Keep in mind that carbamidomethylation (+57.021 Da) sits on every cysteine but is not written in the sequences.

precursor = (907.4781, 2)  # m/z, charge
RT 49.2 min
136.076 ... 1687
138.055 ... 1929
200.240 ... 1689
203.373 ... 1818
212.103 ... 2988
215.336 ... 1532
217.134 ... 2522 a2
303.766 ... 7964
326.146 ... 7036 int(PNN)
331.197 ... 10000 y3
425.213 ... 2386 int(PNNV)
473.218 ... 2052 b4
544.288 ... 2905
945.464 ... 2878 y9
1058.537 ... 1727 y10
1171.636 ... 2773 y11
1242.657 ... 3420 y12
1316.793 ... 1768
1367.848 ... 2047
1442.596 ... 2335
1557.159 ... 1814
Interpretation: FPNNVALIAQTGEQPSK, probability 90%
Theoretical neutral mass: 1812.9370 Da
Precursor mass error: +2.6 ppm
Share of listed intensity explained: 53%
Backbone bonds with an ion: 6 of 16

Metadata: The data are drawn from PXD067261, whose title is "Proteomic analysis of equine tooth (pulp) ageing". Taxonomy: Equus caballus. Experimental condition: material: dental pulp of cheek tooth; extract: guanidine hydrochloride extract. Digestion: trypsin. For these measurements the instrument was Q Exactive HF.